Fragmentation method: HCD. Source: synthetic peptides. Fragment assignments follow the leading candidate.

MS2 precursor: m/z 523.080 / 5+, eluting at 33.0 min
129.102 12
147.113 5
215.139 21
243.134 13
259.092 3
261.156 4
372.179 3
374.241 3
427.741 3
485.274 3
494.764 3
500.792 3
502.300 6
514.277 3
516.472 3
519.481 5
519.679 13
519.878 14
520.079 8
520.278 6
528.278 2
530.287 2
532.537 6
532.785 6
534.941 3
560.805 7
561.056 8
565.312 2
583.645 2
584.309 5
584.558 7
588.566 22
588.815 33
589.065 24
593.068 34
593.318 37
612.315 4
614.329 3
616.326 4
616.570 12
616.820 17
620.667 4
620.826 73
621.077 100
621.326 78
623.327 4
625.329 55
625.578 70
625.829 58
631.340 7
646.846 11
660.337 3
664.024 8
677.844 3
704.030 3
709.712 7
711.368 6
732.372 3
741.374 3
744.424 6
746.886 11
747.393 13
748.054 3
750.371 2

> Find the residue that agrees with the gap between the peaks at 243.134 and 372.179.
With a residue mass of 129.043, glutamate (E) matches the gap of 129.045.

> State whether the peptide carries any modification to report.
Nope.

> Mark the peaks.
147.11 (y1 +K), 261.16 (y2 +N), 374.24 (y3 +L), 502.30 (y4 +Q), 631.34 (y5 +E), 744.42 (y6 +L), 500.79 (y8++ +KQ), 565.31 (y9++ +E), 646.85 (y10++ +Y), 711.37 (y11++ +E), 746.89 (y12++ +A), 583.65 (y14+++ +KQ), 664.02 (y16+++ +LQ), 709.71 (y17+++ +H), 243.13 (b2 +LE), 372.18 (b3 +E), 623.33 (b15+++), 704.03 (b17+++ +LE), 129.10 (y1-H2O), 485.27 (y4-NH3), 427.74 (y7-H2O++), 215.14 (a2), 519.48 (precursor-H2O^5), 519.68 (precursor-NH3^5), 519.88 (precursor-NH3^5 iso1), 520.08 (precursor-NH3^5 iso2), 520.28 (precursor-NH3^5 iso3), 747.39 (y12++ iso1)

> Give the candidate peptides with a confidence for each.
LEEIHLQKQAEYEKQLEQLNK
Assignment confidence: 99%